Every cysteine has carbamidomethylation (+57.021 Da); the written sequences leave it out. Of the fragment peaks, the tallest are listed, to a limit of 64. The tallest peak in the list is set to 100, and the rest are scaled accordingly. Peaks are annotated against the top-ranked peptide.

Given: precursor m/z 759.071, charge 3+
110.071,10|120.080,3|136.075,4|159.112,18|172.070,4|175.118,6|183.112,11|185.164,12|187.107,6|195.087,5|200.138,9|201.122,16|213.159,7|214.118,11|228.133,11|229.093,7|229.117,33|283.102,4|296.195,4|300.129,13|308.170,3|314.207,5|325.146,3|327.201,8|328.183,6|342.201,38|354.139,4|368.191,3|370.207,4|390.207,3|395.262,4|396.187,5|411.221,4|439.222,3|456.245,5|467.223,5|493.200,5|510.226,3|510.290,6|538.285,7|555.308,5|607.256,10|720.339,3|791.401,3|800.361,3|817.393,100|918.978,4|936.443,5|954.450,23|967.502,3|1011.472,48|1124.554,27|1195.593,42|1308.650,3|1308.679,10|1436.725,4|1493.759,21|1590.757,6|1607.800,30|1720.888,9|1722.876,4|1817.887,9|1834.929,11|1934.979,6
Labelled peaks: 175.118 (y(1)) | 390.207 (y(4)) | 607.256 (y(6)) | 720.339 (y(7)) | 817.393 (y(8)) | 954.450 (y(9)) | 1011.472 (y(10)) | 1124.554 (y(11)) | 1195.593 (y(12)) | 1308.679 (y(13)) | 1436.725 (y(15)) | 1493.759 (y(16)) | 1607.800 (y(17)) | 1720.888 (y(18)) | 1834.929 (y(19)) | 229.117 (b(2)) | 342.201 (b(3)) | 555.308 (b(5)) | 967.502 (b(10)) | 800.361 (y(8)-17) | 936.443 (y(9)-18) | 1590.757 (y(17)-17) | 1817.887 (y(19)-17) | 538.285 (b(5)-17) | 201.122 (a(2)) | 314.207 (a(3)) | 172.070 (int NG) | 185.164 (int IV-28) | 195.087 (int GH) | 200.138 (int NL-28) | 213.159 (int IV) | 214.118 (int VN) | 228.133 (int NL) | 229.093 (int NGG) | 300.129 (int NGGA) | 308.170 (int LGH) | 327.201 (int IVN) | 328.183 (int DIV) | 110.071 (imm(H))
Top candidate: LDIVNLNGGAIALGHPLGCSGAR [high]
Molecular formula: C97H163N31O30S; Calculated monoisotopic mass: 2274.1903 Da; Intensity explained: 82%; Bonds covered: 17 of 22; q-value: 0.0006

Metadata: The peptides come from proteins digested with trypsin. The instrument used was Q Exactive. Note that fragments of known charge are reported as if singly charged.